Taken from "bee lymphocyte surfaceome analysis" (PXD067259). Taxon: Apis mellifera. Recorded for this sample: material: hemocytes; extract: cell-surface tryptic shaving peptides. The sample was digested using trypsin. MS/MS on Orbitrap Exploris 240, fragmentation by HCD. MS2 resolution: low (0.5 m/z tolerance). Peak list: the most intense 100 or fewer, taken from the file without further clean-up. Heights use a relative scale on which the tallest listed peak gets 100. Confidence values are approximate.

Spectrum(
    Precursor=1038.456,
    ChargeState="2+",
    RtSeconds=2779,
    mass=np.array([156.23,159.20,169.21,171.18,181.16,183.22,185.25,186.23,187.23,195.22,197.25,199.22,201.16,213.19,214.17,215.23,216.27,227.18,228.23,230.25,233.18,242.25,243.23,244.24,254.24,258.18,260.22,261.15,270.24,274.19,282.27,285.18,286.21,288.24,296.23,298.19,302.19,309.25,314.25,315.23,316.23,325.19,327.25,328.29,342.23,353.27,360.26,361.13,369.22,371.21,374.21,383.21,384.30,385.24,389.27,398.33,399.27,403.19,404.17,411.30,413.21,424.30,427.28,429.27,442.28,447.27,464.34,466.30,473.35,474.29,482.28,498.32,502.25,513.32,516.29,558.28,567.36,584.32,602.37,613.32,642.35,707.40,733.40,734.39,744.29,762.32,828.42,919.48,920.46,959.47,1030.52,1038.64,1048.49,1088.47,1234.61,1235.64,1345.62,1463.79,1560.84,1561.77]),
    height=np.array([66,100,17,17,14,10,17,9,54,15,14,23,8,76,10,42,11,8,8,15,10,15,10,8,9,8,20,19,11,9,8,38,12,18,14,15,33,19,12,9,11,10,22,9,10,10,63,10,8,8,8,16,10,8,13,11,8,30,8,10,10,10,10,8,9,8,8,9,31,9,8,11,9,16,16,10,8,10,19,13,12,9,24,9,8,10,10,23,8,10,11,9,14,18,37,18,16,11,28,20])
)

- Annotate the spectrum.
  [(156.23, "y1 +H"), (213.19, "y2 +G"), (360.26, "y3 +F"), (473.35, "y4 +I"), (602.37, "y5 +E"), (733.40, "y6 +M"), (919.48, "y8 +GE"), (1048.49, "y9 +E"), (1234.61, "y11 +GE"), (1463.79, "y13 +TQ"), (1560.84, "y14 +P"), (215.23, "b2 +LT"), (516.29, "b4 +WD"), (613.32, "b5 +P"), (195.22, "y2-H2O"), (342.23, "y3-H2O"), (584.32, "y5-H2O"), (1345.62, "y12-NH3"), (197.25, "b2-H2O"), (383.21, "b3-H2O"), (498.32, "b4-H2O"), (187.23, "a2"), (159.20, "immonium W"), (361.13, "y3 iso1"), (474.29, "y4 iso1"), (734.39, "y6 iso1"), (920.46, "y8 iso1"), (1235.64, "y11 iso1"), (1561.77, "y14 iso1")]

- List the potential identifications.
  LTWDPTQGEEGEMEIFGH
P(correct): 99%

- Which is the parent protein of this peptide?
  Heat shock 70 kDa protein 4 isoform X1 (LOC408706, A0A7M7R918), residues 407 to 424 (other genes whose proteins hold it: 1).